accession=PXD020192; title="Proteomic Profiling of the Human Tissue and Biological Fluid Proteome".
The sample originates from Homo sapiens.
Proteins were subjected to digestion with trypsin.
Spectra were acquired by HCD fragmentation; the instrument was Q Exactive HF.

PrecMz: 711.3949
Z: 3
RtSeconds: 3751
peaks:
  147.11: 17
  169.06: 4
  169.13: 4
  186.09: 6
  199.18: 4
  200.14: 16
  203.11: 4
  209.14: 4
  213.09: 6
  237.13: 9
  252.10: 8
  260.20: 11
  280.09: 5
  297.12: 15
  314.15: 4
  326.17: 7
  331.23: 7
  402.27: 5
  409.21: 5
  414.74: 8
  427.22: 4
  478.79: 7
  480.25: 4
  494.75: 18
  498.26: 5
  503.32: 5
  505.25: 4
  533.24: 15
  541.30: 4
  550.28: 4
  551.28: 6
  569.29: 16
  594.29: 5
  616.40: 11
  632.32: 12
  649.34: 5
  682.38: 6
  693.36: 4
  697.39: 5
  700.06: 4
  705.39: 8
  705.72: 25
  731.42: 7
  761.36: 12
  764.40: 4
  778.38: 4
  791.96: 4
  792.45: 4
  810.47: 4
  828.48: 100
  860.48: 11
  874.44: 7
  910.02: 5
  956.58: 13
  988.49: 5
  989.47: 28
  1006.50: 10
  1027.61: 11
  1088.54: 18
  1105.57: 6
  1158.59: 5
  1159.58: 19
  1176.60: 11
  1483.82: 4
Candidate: [Carbamidomethyl]-QQVHVELDVAKPDLTAALK (possible, 45%); else something else (possible, 55%)
Marked peaks: y1 at 147.11; b1 at 186.09; int. AK at 200.14; int. VH-CO at 209.14; int. PD at 213.09; int. VH at 237.13; y2 at 260.20; b2-NH3 at 297.12; b2 at 314.15; int. PDL at 326.17; y3 at 331.23; y4 at 402.27; y8^2 at 414.74; int. PDLT at 427.22; y9^2 at 478.79; b8-H2O^2 at 494.75; int. PDLTA at 498.26; y5 at 503.32; b4-NH3 at 533.24; b4 at 550.28; int. PDLTAA at 569.29; y6 at 616.40; b5-NH3 at 632.32; b5 at 649.34; precursor-H2O^3 at 705.39; precursor-NH3^3 at 705.72; y7 at 731.42; b6-NH3 at 761.36; b6 at 778.38; y15^2 at 791.96; y15^2+i at 792.45; y8-H2O at 810.47; y8 at 828.48; y16^2 at 860.48; b7-NH3 at 874.44; y17^2 at 910.02; y9 at 956.58; b8-H2O at 988.49; b8-NH3 at 989.47; b8 at 1006.50; y10 at 1027.61; b9-NH3 at 1088.54; b9 at 1105.57; b10-H2O at 1158.59; b10-NH3 at 1159.58; b10 at 1176.60